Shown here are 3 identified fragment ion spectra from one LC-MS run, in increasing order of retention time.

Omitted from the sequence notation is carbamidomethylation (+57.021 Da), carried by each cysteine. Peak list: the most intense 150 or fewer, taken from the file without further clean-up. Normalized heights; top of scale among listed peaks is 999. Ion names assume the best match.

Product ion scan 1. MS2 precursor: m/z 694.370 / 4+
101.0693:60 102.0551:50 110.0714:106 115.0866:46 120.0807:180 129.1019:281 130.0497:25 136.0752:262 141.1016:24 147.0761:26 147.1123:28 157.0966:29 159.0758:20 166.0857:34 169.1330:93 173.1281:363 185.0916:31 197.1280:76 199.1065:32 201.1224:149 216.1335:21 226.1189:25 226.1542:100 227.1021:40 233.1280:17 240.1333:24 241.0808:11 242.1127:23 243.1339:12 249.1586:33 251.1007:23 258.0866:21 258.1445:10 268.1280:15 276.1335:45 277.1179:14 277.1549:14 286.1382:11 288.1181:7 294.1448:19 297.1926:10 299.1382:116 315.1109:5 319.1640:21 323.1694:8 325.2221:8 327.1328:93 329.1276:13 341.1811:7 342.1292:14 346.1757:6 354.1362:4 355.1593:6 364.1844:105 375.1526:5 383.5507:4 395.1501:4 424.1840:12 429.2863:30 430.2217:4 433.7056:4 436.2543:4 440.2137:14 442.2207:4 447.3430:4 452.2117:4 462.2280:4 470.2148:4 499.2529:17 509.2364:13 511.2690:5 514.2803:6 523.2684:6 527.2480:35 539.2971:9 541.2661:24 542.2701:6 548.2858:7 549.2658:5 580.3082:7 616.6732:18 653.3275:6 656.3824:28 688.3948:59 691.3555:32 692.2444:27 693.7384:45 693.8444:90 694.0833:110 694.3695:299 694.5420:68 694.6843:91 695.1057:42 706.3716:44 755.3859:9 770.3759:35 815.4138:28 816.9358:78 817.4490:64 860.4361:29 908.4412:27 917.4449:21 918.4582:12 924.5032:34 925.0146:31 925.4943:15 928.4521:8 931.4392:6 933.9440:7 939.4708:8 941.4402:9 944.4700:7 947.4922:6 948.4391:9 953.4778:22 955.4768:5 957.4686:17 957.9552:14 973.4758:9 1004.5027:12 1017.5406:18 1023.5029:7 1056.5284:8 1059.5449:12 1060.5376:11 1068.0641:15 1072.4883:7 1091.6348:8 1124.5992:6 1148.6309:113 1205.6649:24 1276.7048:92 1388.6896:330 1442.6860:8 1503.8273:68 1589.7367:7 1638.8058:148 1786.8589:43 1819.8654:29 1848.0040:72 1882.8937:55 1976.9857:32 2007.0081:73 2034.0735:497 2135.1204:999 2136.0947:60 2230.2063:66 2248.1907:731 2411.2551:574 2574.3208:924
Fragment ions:
immonium Q	101.0693
immonium E	102.0551
immonium F	120.0807
y1-H2O	129.1019
immonium Y	136.0752
y1	147.1123
int TG	159.0758
a2	173.1281
b2	201.1224
int SK	216.1335
int KE-H2O	240.1333
int IY-CO	249.1586
int KE	258.1445
int IY	277.1549
int TGE	288.1181
int YY-CO	299.1382
int YY	327.1328
b3-H2O	346.1757
b3	364.1844
int TGES	375.1526
int IYY	440.2137
a4	499.2529
b4-H2O	509.2364
b4	527.2480
int YYIT	541.2661
int YYIT isotope	542.2701
y16^3	616.6732
y12^2	688.3948
p^4	694.3695
y14^2	816.9358
y16^2	924.5032
y18^2	1017.5406
y19-NH3^2	1059.5449
y19^2	1068.0641
y9	1091.6348
y20^2	1124.5992
y10	1205.6649
y11	1276.7048
y13	1503.8273
y16	1848.0040
y18	2034.0735
y19	2135.1204
y20-H2O	2230.2063
y20	2248.1907
y21	2411.2551
y22	2574.3208
Proposed sequence: SIYYITGESKEQVANSAFVERVRK - near certain, 99%
Explained intensity: 68%

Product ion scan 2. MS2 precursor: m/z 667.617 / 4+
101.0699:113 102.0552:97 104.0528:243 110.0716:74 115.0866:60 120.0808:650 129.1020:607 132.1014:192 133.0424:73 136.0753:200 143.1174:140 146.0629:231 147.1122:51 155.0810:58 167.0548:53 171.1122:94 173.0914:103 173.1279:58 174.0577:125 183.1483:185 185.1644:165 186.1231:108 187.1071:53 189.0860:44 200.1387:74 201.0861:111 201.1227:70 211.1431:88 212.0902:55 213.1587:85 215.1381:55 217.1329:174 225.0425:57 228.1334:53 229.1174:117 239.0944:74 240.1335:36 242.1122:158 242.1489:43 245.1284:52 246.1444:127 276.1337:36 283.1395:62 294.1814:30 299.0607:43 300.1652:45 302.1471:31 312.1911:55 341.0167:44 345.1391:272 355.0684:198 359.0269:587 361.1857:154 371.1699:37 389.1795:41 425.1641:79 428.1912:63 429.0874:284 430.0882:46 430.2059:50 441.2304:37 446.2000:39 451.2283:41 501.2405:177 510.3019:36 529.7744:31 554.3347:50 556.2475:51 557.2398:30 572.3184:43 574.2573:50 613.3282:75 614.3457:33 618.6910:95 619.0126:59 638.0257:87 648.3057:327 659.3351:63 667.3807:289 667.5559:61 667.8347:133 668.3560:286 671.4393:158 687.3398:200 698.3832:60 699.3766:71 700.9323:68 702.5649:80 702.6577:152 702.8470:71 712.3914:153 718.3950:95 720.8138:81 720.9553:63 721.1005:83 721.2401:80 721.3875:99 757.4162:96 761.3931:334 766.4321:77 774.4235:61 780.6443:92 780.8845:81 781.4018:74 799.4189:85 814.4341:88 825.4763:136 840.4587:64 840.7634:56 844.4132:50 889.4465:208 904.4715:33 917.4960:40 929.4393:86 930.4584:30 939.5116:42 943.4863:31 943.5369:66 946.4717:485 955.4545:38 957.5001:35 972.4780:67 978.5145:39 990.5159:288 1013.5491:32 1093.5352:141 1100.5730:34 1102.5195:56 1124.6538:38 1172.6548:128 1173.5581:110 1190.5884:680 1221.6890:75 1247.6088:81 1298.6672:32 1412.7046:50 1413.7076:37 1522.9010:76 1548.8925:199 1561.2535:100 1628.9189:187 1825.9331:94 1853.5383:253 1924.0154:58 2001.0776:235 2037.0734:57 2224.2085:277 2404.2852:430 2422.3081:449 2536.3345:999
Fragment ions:
immonium Q	101.0699
immonium E	102.0552
immonium F	120.0808
y1	132.1014
a2	173.0914
b2	201.0861
y2-H2O	228.1334
y2-NH3	229.1174
b5-NH3^2	242.1122
y2	246.1444
int PIT-H2O	294.1814
int NGK	300.1652
int PIT	312.1911
b6	613.3282
b7	712.3914
b15-NH3^2	766.4321
b21^3	774.4235
b8	825.4763
y7	844.4132
b9	939.5116
y8-NH3	955.4545
y8	972.4780
y17^2	978.5145
y9-NH3	1102.5195
b11	1124.6538
b12	1221.6890
b15	1548.8925
y16-NH3	1825.9331
y18-H2O	2037.0734
b20	2224.2085
b22-H2O	2404.2852
b22	2422.3081
b23	2536.3345
Proposed sequence: AENGKLVINGKPITIFQERDPTNI - very likely, 90%
Explained intensity: 28%

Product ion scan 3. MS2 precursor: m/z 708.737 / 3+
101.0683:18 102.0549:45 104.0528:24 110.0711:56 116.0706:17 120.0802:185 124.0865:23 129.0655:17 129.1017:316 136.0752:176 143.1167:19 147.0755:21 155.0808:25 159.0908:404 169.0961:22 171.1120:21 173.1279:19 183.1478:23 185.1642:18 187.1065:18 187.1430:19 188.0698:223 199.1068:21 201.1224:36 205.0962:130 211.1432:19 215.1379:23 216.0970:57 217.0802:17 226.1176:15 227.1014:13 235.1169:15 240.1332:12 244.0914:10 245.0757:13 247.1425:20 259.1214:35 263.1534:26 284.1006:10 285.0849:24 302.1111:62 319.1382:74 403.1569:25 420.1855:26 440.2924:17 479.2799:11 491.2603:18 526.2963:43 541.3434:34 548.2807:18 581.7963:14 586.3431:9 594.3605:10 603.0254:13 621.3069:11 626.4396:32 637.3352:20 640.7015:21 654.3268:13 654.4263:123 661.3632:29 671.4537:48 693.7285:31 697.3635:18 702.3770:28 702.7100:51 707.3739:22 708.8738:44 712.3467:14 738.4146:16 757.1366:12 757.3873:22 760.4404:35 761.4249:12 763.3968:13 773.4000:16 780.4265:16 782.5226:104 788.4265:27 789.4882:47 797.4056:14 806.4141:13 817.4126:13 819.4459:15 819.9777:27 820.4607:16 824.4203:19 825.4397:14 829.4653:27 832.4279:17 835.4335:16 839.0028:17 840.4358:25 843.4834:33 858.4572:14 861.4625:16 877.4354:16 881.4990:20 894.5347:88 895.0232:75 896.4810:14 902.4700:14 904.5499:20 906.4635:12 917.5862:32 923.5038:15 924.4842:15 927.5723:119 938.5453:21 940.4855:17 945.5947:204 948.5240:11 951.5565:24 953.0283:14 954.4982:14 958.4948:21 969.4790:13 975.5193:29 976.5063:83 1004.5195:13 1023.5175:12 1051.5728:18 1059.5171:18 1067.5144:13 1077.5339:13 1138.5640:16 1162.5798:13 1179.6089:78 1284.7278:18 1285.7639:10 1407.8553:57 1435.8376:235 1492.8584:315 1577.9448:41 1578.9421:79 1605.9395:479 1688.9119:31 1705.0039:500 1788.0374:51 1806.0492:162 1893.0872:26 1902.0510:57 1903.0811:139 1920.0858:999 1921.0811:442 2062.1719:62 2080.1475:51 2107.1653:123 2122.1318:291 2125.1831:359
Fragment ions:
immonium E	102.0549
immonium H	110.0711
immonium Y	136.0752
int GI-CO	143.1167
immonium W	159.0908
int GI	171.1120
int PI-CO	183.1478
int LT-CO	187.1430
y1	205.0962
int PI	211.1432
int LT	215.1379
int TN	216.0970
y2-NH3	302.1111
y2	319.1382
y3-NH3	403.1569
y3	420.1855
b4	440.2924
b5	541.3434
y10-NH3^2	581.7963
b6	654.4263
b7	782.5226
y7	840.4358
b16-H2O^2	894.5347
b16-NH3^2	895.0232
b8-H2O	927.5723
b17-H2O^2	951.5565
y8	969.4790
y10-NH3	1162.5798
y10	1179.6089
b15	1705.0039
b16-H2O	1788.0374
b16	1806.0492
b17-NH3	1903.0811
b17	1920.0858
b17 isotope	1921.0811
Proposed sequence: RGILTLKYPIEHGIITNW - near certain, 99%
Explained intensity: 45%

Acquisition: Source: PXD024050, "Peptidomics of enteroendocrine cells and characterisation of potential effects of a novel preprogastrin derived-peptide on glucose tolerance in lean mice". Sample from Mus musculus. Data were acquired on peptides that had not been treated with a protease. For these measurements the instrument was Q Exactive.